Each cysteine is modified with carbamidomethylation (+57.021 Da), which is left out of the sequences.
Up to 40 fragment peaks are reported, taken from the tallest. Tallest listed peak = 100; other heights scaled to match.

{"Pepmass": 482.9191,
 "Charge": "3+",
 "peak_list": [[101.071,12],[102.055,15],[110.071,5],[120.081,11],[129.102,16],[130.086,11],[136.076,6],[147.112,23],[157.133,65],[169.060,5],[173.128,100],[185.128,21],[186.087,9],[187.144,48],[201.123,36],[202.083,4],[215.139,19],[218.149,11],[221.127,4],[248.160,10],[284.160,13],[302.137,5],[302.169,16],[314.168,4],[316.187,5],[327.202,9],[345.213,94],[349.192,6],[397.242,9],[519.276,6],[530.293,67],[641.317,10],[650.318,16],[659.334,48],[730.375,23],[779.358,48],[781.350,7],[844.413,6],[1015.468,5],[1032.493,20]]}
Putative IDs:
#1 TVTITSNAEGQPTK [0.99]
Chemical formula: C60H103N17O24; Precursor error: -0.5 ppm; Share of listed intensity explained: 73%; Cleavages seen: 10 of 13; Species: Flavobacterium johnsoniae
Fragment assignments: Imm-Q at 101.07; Imm-E at 102.06; y1-18 at 129.10; y1-17 at 130.09; y1 at 147.11; a2 at 173.13; int. NA at 186.09; int. TI-28 at 187.14; b2 at 201.12; int. SN at 202.08; int. TI at 215.14; y2 at 248.16; b3-18 at 284.16; b3 at 302.17; int. TIT at 316.19; y3-18 at 327.20; y3 at 345.21; b4-18 at 397.24; y5 at 530.29; y6 at 659.33; y7 at 730.38; y8 at 844.41; y10-17 at 1015.47; y10 at 1032.49

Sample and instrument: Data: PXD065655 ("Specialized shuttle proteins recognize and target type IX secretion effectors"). The sample derives from Flavobacterium johnsoniae. Sample details: strain: CJ1827 (streptomycin-resistant derivative of ATCC 17061); material: cell lysate; medium: Casitone Yeast Extract (CYE); extract: anti-GFP co-immunoprecipitation after DSSO cross-linking. The digest was prepared with trypsin. Instrument used: Q Exactive Plus. The software merged each recognised isotope cluster into one peak at charge 1.